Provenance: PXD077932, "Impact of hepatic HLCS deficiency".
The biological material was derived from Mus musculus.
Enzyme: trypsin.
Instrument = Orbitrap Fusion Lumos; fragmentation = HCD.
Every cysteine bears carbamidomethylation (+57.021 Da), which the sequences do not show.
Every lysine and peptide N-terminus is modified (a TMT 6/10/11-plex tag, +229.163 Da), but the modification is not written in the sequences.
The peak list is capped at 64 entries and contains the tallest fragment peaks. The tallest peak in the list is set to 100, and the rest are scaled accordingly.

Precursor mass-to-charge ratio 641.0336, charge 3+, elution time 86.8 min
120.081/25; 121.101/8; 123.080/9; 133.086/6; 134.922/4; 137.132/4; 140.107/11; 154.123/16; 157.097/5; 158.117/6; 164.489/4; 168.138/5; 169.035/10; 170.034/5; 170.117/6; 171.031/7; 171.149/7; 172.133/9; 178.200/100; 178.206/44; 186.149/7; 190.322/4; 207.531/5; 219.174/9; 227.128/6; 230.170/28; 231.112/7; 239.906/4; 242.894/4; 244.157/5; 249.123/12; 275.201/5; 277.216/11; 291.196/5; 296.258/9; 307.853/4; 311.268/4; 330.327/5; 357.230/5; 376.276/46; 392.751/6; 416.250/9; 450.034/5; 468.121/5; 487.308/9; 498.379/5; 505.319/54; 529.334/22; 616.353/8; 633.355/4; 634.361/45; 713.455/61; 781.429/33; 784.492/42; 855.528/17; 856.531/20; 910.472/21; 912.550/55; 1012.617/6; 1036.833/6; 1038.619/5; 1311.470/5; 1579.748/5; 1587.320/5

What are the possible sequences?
{"WLLAAAGVEFEEK": "99%"}

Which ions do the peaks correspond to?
{"immonium F": 120.081, "internal-GV": 157.097, "cleaved tag": 230.170, "y2-H2O++": 244.157, "y1": 376.276, "b1": 416.250, "y2-H2O": 487.308, "y2": 505.319, "b2": 529.334, "y3-H2O": 616.353, "y3": 634.361, "b4": 713.455, "y4": 781.429, "b5": 784.492, "b6": 855.528, "y5": 910.472, "b7": 912.550}

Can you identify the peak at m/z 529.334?
At m/z 529.334: b2, corresponding to the first 2 residues (WL), charge 1+.

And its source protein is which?
Glutathione S-transferase A1 (Gsta1, P13745), residues 21 to 33; number of other genes with the same peptide: 4.